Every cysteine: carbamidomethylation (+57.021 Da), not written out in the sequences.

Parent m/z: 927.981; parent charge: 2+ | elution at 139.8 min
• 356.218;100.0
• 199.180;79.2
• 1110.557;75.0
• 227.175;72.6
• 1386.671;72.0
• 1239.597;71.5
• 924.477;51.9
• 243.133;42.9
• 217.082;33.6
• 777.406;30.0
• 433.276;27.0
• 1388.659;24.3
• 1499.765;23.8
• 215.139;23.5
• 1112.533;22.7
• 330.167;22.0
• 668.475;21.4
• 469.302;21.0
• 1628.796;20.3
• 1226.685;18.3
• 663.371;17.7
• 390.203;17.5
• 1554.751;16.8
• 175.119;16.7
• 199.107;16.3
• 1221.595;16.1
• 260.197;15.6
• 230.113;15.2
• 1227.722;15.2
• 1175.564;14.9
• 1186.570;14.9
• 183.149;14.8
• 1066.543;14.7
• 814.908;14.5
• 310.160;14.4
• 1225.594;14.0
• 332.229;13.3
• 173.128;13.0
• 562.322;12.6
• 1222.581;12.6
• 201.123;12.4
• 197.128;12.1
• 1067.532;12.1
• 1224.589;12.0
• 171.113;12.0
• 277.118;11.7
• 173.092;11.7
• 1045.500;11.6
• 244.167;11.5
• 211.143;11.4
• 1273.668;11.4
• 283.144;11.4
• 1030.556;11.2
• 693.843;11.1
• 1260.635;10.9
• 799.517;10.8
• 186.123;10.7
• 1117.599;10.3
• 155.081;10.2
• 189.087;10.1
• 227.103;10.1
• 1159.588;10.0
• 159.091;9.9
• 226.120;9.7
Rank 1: LLELFEWFNTETGKK
Estimated confidence: 90%
Modified residues: none | Molecular formula: C88H131N19O25 | Calculated mass: 1853.9564 Da | Bonds covered: 11 of 14 | Protein match: Putative L-lysine 2,3-aminomutase aq_1632 (aq_1632, O67554) | Location: 191-205 | Taxon: Aquifex aeolicus | Measured neutral mass: 1853.947 Da | Order not fixed by the main ion series: G13-K15
Labelled peaks:
- 159.091: imm(W)
- 186.123: int GK
- 199.180: a2
- 215.139: int LE-CO
- 227.175: b2
- 243.133: int LE
- 277.118: int FE
- 332.229: y3
- 356.218: b3
- 390.203: int ELF
- 433.276: y4
- 469.302: b4
- 562.322: y5
- 663.371: y6
- 693.843: y11^2+
- 777.406: y7
- 814.908: y13^2+
- 924.477: y8
- 1110.557: y9
- 1175.564: b9-NH3
- 1221.595: y10-H2O
- 1222.581: y10-NH3
- 1239.597: y10
- 1386.671: y11
- 1499.765: y12
- 1628.796: y13
Further peaks fit a co-eluting peptide: SELVEMEVHGITLDPTTQMPIVVLK, 3+, precursor 927.16. Ions: b2 217.082, y2 260.197, b3 330.167, y6 668.475, y7 799.517, b11 1224.589

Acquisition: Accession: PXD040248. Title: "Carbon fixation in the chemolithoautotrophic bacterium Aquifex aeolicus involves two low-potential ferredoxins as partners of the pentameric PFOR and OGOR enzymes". The sample material stems from Aquifex aeolicus. The sample: strain: VF5; material: cells; medium: SME mineral medium with thiosulfate under H2/CO2; time: late exponential phase; extract: total protein extract (5% SDS), S-Trap digestion. Digested with trypsin. Precursors were fragmented using HCD; instrument: Q Exactive.